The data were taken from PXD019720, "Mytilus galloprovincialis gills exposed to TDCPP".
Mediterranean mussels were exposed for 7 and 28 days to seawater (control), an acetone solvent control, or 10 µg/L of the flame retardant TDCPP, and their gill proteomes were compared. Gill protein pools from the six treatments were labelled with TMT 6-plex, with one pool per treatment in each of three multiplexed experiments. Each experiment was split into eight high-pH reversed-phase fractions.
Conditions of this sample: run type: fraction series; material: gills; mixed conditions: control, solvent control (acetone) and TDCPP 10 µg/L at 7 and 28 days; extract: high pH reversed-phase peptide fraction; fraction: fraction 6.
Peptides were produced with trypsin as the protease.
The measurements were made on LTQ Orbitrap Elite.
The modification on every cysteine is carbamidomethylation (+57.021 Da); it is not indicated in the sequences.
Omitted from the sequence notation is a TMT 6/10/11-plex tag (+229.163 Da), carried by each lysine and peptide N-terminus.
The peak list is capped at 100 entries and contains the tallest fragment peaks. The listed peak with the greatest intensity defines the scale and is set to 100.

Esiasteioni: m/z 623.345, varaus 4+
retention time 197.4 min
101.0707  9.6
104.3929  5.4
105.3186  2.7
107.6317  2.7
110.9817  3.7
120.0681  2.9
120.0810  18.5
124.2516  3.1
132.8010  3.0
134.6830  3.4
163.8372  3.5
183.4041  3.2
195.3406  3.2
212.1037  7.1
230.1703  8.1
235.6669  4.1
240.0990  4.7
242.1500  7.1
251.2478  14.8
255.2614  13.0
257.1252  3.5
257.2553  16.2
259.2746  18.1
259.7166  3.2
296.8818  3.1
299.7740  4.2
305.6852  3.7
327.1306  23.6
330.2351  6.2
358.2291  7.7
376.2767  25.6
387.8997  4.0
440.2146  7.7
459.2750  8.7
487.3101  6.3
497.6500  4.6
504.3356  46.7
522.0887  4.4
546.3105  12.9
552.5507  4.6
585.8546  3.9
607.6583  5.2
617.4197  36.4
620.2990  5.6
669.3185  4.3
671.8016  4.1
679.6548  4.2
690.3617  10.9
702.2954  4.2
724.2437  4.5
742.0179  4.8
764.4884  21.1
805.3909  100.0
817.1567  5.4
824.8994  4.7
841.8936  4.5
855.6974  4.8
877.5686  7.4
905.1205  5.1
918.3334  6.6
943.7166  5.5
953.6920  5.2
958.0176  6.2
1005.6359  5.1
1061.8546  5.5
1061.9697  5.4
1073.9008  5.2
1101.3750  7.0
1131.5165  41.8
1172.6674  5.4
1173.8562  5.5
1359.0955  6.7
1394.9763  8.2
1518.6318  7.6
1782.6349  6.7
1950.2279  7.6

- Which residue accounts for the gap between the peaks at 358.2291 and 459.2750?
  For a gap of 101.0459, the match is threonine (T), with residue mass 101.0477.

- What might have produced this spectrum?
  QTSSGDPNDLIQQLFIQK, probability 99%

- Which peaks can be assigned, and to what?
  * 376.2767 = y1
* 504.3356 = y2
* 617.4197 = y3
* 764.4884 = y4
* 877.5686 = y5
* 1005.6359 = y6
* 358.2291 = b1
* 459.2750 = b2
* 546.3105 = b3
* 690.3617 = b5
* 805.3909 = b6
* 1131.5165 = b9
* 487.3101 = y2-17
* 330.2351 = a1
* 212.1037 = PN internal
* 242.1500 = IQ internal
* 257.1252 = QQ internal
* 327.1306 = DPN internal
* 440.2146 = PNDL internal
* 101.0707 = immonium Q
* 120.0810 = immonium F
* 230.1703 = intact tag

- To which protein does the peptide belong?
  ATP synthase-coupling factor 6, mitochondrial (MGAL_10B092373A, A0A8B6GBE6), residues 32 to 49.